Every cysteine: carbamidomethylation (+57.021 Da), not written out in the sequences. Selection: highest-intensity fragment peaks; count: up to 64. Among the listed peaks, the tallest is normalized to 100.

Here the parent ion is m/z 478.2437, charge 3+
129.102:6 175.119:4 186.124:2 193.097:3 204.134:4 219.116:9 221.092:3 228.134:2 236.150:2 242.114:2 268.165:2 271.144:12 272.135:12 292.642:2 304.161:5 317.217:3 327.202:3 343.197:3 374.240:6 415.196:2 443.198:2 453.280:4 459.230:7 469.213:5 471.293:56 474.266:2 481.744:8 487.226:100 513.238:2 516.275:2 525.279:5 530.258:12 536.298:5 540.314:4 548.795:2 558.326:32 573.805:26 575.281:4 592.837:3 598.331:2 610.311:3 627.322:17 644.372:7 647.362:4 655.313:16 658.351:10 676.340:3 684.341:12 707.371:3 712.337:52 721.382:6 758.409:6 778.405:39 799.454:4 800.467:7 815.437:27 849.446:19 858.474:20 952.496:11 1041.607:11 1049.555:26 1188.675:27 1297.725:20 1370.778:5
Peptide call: RN(deam)GTGPAGYSPGIGK (prob. 99%)
Modified residues: deamidation on N2 | Theoretical neutral mass: 1431.7106 Da | Intensity explained: 57% | Cleavages seen: 10 of 14 | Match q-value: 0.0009 | Protein match: Chlorophyll a-b binding protein, chloroplastic (lhcb5, Q9FEK6) | Species: Chlamydomonas reinhardtii | Observed mass: 1431.709 Da
Fragment assignments: y(1)-H2O at 129.102; y(2)-H2O at 186.124; GY-CO internal at 193.097; y(2) at 204.134; GY internal at 221.092; GIG internal at 228.134; y(5) 2+ at 236.150; SPG internal at 242.114; PGI internal at 268.165; b(2) at 272.135; b(6) 2+ at 292.642; y(3) at 317.217; y(4) at 374.240; a(5) at 459.230; b(5)-H2O at 469.213; y(5) at 471.293; b(5) at 487.226; y(6)-H2O at 540.314; y(6) at 558.326; a(7) at 627.322; b(7) at 655.313; a(8) at 684.341; b(8) at 712.337; y(7) at 721.382; y(8) at 778.405; y(9) at 849.446

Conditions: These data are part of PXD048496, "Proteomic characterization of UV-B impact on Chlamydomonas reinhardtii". The biological source of the sample is Chlamydomonas reinhardtii. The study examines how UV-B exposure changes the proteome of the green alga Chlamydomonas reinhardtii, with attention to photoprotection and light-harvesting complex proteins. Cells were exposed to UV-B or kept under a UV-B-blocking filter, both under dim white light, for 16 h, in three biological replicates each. Conditions of this sample: material: cells, membrane-enriched pellet; treatment: UV-B; time: 16 h; medium: High Salt Medium. Enzyme: trypsin. Spectra were acquired on Q Exactive HF.